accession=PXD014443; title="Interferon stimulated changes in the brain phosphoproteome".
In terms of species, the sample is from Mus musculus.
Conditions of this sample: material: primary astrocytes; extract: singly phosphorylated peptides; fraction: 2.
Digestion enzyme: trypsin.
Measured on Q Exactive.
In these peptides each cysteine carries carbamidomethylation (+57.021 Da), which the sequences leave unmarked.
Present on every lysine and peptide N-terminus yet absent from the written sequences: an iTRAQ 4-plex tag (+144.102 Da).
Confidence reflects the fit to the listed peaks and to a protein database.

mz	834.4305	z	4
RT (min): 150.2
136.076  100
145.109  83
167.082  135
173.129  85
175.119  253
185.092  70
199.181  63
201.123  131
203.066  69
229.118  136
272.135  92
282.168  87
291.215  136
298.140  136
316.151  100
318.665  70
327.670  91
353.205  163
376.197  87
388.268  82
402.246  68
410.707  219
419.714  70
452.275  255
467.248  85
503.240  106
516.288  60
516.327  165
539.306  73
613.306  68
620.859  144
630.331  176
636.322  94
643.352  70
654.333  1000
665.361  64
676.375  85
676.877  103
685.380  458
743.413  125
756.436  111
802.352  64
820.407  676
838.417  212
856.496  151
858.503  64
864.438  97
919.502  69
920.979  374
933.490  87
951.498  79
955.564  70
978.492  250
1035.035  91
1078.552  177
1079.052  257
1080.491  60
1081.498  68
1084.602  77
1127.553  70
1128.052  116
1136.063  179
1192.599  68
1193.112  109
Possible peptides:
1. HAVSDPSILDSLDLNEDEREVLINNINR (confidence 99%)
Modifications: only the fixed ones
Error: +0.2 ppm
Intensity explained: 86%
Neutral mass: 3333.693 Da
Order not fixed by the main ion series: N15-D17, I26-N27
Assigned peaks: whole tag = 145.11, internal PS-H2O = 167.08, internal SI-CO = 173.13, y1 = 175.12, internal PS = 185.09, internal SI = 201.12, internal SD = 203.07, internal LD = 229.12, y2-NH3 = 272.14, b1 = 282.17, internal LDS-H2O = 298.14, internal LDS = 316.15, b5-H2O²⁺ = 318.67, b5²⁺ = 327.67, b2 = 353.21, b6²⁺ = 376.20, y3 = 402.25, b7-H2O²⁺ = 410.71, b7²⁺ = 419.71, b3 = 452.28, b8-H2O²⁺ = 467.25, y4 = 516.29, b4 = 539.31, y5-NH3 = 613.31, y10²⁺ = 620.86, y5 = 630.33, b5-H2O = 636.32, b5 = 654.33, y11-H2O²⁺ = 676.38, y11-H2O²⁺ 13C = 676.88, y11²⁺ = 685.38, y6 = 743.41, b7-H2O = 820.41, b7 = 838.42, y7 = 856.50, y14²⁺ = 864.44, y15²⁺ = 920.98, b8-H2O = 933.49, b8 = 951.50, y8 = 955.56, y16²⁺ = 978.49, y17²⁺ = 1035.04, y18²⁺ = 1078.55, y18²⁺ 13C = 1079.05, y9 = 1084.60, y19-NH3²⁺ = 1127.55, y19-NH3²⁺ 13C = 1128.05, y19²⁺ = 1136.06, y20²⁺ = 1192.60